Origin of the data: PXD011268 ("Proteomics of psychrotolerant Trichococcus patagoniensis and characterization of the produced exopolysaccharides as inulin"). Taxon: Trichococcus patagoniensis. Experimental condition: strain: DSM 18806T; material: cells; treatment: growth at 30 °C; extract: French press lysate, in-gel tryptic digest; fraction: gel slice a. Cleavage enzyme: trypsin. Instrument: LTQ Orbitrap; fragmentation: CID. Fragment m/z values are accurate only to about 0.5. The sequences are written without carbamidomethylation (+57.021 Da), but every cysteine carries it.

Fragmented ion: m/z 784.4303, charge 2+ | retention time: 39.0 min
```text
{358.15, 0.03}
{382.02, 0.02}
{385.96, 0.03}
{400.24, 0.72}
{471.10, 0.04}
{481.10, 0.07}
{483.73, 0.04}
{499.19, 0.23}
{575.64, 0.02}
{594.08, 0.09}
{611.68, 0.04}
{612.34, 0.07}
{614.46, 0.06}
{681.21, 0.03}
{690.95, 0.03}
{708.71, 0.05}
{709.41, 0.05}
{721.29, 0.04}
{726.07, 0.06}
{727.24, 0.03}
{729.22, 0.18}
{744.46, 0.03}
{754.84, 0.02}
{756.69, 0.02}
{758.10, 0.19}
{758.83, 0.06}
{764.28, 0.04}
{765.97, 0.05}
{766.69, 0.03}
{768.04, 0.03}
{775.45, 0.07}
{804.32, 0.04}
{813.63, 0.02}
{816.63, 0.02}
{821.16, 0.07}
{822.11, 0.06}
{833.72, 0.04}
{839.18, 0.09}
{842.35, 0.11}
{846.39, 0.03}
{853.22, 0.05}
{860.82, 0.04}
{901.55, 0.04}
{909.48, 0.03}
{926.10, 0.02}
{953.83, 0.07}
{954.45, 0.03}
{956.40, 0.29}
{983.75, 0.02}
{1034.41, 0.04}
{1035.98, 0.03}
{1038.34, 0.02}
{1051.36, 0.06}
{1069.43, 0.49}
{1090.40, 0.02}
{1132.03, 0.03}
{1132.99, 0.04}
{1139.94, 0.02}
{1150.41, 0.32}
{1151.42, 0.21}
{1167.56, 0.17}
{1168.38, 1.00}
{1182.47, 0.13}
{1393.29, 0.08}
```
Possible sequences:
* AGSGLLLNLDDVPQR (0.99)
Modifications: none; Elemental formula: C67H114N20O23; Precursor error: +6.0 ppm; Share of listed intensity explained: 66%; Bonds covered: 7 of 14; Source protein: Phosphoribosylformylglycinamidine synthase subunit PurL (purL, A0A2T5IIH5); Taxon: Trichococcus patagoniensis; Residues the ladder does not order: A1-L5, D11-V12, P13-R15
Ion assignments:
400.24 → y3
729.22 → y6
842.35 → y7
956.40 → y8
1069.43 → y9
1182.47 → y10
385.96 → b5
612.34 → b7
839.18 → b9
954.45 → b10
1168.38 → b12
382.02 → y3-18
594.08 → b7-18
709.41 → b8-17
1150.41 → b12-18
358.15 → a5
471.10 → a6
499.19 → y4 or b6
1151.42 → b12-18 isotope